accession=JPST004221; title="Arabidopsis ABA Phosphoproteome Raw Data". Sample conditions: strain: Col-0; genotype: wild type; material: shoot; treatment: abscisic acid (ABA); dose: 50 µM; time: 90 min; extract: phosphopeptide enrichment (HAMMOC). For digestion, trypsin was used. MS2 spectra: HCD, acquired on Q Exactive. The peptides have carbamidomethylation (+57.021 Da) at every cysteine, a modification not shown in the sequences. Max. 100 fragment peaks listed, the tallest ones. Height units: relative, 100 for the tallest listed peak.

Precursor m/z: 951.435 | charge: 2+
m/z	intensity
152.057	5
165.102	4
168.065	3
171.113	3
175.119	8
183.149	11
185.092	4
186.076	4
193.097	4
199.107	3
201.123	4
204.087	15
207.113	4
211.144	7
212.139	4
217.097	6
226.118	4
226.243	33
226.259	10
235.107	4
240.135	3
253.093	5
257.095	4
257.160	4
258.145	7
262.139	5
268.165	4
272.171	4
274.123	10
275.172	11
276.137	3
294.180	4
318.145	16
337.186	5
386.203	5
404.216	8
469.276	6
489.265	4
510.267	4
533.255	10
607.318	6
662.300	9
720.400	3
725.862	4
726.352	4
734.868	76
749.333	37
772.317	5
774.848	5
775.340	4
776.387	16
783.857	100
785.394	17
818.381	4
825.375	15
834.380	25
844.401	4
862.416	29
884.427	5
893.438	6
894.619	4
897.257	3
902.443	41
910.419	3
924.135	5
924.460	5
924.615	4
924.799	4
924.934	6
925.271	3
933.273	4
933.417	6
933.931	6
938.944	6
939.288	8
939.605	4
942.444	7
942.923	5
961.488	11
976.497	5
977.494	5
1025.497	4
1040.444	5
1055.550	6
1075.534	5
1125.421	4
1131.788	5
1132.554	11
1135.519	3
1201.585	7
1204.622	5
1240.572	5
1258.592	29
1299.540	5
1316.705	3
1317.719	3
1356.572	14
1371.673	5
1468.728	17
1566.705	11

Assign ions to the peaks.
275.172 y2; 404.216 y3; 533.255 y4; 662.300 y5; 749.333 y6; 862.416 y7; 961.488 y8; 1075.534 y9; 1132.554 y10; 1299.540 y11; 1356.572 y12; 1566.705 y14; 783.857 y14^2+; 834.380 y15^2+; 235.107 b2; 1040.444 b10; 1240.572 b12; 257.160 y2-H2O; 258.145 y2-NH3; 386.203 y3-H2O; 844.401 y7-H2O; 1201.585 y11-H3PO4; 1258.592 y12-H3PO4; 1371.673 y13-H3PO4; 1468.728 y14-H3PO4; 734.868 y14-H3PO4^2+; 774.848 y14-H2O^2+; 775.340 y14-NH3^2+; 785.394 y15-H3PO4^2+; 825.375 y15-H2O^2+; 217.097 b2-H2O; 318.145 b3-H2O; 1055.550 b11-H3PO4; 1135.519 b11-H2O; 207.113 a2; 902.443 prec-H3PO4^2+; 942.923 prec-NH3^2+; 171.113 int. LG; 183.149 int. PL-CO; 199.107 int. TP; 201.123 int. LS; 211.144 int. PL; 268.165 int. PLG

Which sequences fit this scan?
FSTPLGS[Phospho]GNVLSEEEQK
Assignment confidence: 0.99
Also possible: none close

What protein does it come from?
BTB/POZ domain-containing protein At1g30440 (At1g30440, Q9S9Q9), residues 273 to 289; the same sequence is also encoded elsewhere (other genes: 1).